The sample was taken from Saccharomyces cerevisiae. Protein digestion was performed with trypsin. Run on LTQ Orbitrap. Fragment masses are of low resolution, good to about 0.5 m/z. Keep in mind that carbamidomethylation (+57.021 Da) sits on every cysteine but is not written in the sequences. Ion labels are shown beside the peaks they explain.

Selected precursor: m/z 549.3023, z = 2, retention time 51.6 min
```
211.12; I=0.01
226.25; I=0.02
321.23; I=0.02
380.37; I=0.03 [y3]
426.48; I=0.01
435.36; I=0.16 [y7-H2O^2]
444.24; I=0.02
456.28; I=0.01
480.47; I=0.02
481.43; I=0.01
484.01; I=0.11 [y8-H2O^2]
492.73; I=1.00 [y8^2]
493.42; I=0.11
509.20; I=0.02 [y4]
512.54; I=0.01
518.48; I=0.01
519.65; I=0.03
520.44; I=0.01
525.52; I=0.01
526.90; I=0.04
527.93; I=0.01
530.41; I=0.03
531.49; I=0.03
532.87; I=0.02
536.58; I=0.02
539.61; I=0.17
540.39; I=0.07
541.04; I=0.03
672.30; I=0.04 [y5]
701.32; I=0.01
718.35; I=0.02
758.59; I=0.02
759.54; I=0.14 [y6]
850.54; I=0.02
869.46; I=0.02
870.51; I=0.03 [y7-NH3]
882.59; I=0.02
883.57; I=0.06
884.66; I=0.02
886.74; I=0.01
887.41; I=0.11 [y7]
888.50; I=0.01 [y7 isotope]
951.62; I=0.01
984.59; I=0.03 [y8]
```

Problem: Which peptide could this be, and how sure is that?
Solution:
1. IPQSYENLK(+6) [99%]

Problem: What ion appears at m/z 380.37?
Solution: m/z 380.37 represents y3, namely the last 3 residues (NLK), charge 1+.

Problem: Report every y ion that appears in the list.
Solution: y3, y4, y5, y6, y7 and y8.

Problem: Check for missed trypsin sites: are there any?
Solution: The peptide contains none.

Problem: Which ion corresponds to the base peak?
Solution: m/z: 492.73 | Ion: y8^2 | Description: the last 8 residues (PQSYENLK), charge 2+